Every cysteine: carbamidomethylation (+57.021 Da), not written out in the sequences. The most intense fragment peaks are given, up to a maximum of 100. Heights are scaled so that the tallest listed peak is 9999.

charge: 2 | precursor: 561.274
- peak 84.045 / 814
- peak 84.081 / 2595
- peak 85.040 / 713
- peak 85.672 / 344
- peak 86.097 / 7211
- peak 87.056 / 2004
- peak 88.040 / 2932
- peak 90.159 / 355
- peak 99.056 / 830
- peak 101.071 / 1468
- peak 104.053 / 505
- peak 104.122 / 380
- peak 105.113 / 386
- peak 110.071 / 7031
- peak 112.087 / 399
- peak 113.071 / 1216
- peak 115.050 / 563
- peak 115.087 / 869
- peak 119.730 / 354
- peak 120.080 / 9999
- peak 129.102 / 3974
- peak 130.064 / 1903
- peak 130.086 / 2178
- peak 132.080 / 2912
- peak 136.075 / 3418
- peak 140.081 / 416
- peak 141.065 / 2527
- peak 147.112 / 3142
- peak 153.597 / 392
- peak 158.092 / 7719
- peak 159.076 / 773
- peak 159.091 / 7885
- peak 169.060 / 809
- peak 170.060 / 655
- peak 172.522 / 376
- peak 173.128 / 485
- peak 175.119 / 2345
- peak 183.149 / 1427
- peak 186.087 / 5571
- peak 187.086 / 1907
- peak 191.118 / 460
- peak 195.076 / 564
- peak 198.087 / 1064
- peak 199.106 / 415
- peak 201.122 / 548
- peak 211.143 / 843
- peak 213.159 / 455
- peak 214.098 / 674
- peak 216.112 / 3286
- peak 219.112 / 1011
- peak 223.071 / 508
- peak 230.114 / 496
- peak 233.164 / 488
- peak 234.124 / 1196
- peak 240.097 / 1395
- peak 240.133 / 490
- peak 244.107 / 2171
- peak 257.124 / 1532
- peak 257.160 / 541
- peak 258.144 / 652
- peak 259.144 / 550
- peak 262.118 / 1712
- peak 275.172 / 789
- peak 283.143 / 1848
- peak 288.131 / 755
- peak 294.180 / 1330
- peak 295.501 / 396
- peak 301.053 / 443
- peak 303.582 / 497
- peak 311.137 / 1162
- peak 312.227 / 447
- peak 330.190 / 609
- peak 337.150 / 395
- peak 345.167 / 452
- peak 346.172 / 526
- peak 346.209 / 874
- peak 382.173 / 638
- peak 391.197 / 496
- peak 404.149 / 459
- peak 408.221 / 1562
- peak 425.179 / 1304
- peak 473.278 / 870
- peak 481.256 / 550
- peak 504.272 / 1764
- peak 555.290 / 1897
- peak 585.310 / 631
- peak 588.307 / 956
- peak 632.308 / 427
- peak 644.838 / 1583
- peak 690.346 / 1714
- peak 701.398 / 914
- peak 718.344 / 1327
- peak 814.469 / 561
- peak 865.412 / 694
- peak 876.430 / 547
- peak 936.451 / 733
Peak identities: 84.08 [Imm-K-NH3]; 87.06 [a1]; 120.08 [Imm-F]; 129.10 [y1-H2O]; 130.09 [y1-NH3]; 136.08 [Imm-Y]; 147.11 [y1]; 158.09 [a2]; 169.06 [b2-NH3]; 186.09 [b2]; 240.10 [b3-NH3]; 257.12 [b3]; 294.18 [y2]; 382.17 [internal AFY]; 391.20 [y3-NH3]; 408.22 [y3]; 425.18 [internal YFN]; 555.29 [y4]; 718.34 [y5]; 865.41 [y6]; 936.45 [y7]
What it could be:
* NAAFYFNFK: 99%
Molecular formula: C56H72N12O13
Monoisotopic mass: 1120.5342 Da
Cleavages seen: 7 of 8
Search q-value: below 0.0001
Taxon: Nitrospira moscoviensis

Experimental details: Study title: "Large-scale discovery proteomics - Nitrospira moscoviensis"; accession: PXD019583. In terms of species, the sample is from Nitrospira moscoviensis. Sample details: run type: fraction series; strain: M-1; genome: NZ_CP011801.1; material: cells; medium: NOB mineral salts medium with nitrite; setting: membrane bioreactor, steady state; extract: soluble protein fraction, high pH reversed-phase fractionated; fraction: high pH fraction 8. Digestion protease: trypsin. The spectra were recorded on Q Exactive.